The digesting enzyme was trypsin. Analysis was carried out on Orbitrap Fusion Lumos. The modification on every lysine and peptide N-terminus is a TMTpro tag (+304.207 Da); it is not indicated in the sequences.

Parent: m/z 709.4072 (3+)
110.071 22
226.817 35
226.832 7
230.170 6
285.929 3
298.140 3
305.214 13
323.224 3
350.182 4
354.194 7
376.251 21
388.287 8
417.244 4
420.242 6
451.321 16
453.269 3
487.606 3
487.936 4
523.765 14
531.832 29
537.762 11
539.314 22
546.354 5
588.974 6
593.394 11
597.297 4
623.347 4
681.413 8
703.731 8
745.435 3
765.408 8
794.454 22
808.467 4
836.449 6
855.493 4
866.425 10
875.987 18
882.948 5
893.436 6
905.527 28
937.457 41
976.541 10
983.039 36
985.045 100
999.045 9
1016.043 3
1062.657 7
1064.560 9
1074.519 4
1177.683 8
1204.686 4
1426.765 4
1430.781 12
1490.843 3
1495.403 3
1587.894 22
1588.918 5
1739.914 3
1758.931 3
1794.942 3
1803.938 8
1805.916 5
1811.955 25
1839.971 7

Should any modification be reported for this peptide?
No, nothing to report.

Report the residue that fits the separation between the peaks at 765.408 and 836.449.
The gap amounts to 71.041; the matching residue is alanine (A) at residue mass 71.037.

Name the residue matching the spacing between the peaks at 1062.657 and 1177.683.
The separation is 115.026, consistent with aspartate (D) at residue mass 115.027.

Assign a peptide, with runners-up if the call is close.
AYPEALDNVKLER, probability 99%

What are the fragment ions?
| m/z | ion |
|---|---|
| 531.832 | y6++ |
| 794.454 | y11++ |
| 1587.894 | y11+ |
| 539.314 | b2+ |
| 376.251 | b1+ |
| 875.987 | y12++ |
| 305.214 | intact tag |
| 1064.560 | b7+ |
| 703.731 | prec-NH3+++ |
| 681.413 | y9++ |
| 765.408 | b4+ |
| 1177.683 | y7+ |
| 1062.657 | y6+ |
| 836.449 | b5+ |
| 855.493 | b10++ |
| 417.244 | y3+ |
| 298.140 | int(PEA) |
| 1490.843 | y10+ |

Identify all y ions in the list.
y3, y6, y7, y9, y10, y11 and y12.

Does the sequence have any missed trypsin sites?
No cut occurred after K10, so the count is 1.